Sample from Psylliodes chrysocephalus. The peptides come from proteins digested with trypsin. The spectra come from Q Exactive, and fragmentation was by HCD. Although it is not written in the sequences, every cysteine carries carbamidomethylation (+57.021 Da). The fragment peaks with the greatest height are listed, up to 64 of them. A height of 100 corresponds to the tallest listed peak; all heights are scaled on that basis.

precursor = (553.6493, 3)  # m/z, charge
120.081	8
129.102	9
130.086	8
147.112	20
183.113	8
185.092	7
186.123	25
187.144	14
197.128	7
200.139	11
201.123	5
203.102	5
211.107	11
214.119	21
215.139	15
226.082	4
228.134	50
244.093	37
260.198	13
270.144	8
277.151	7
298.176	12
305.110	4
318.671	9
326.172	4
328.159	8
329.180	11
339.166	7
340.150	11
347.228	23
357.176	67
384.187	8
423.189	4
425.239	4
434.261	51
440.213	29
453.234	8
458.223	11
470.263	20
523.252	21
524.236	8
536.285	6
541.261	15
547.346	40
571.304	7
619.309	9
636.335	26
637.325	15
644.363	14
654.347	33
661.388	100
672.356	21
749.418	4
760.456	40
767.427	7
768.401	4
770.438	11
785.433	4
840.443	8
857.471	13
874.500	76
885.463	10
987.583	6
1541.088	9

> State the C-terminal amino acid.
Lysine, i.e. K.

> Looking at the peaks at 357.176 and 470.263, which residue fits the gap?
A gap of 113.087 fits leucine or isoleucine (L/I), residue mass 113.084.

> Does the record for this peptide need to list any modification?
No, none.

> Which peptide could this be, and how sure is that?
INELTTINVNLSSIK [high, 99%]

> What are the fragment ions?
147.112	y1
260.198	y2
347.228	y3
434.261	y4
547.346	y5
661.388	y6
760.456	y7
874.500	y8
987.583	y9
228.134	b2
357.176	b3
470.263	b4
571.304	b5
672.356	b6
785.433	b7
129.102	y1-H2O
130.086	y1-NH3
644.363	y6-NH3
857.471	y8-NH3
211.107	b2-NH3
339.166	b3-H2O
340.150	b3-NH3
453.234	b4-NH3
654.347	b6-H2O
767.427	b7-H2O
200.139	a2
329.180	a3
183.113	internal-LS-H2O
185.092	internal-TT-H2O
186.123	internal-NV-CO
187.144	internal-LT-CO
197.128	internal-LT-H2O
201.123	internal-LS
203.102	internal-TT
214.119	internal-NV
215.139	internal-LT
226.082	internal-NE-H2O
244.093	internal-NE
328.159	internal-NVN
458.223	internal-NELT

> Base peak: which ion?
m/z 661.388 represents y6, namely the last 6 residues (NLSSIK), charge 1+.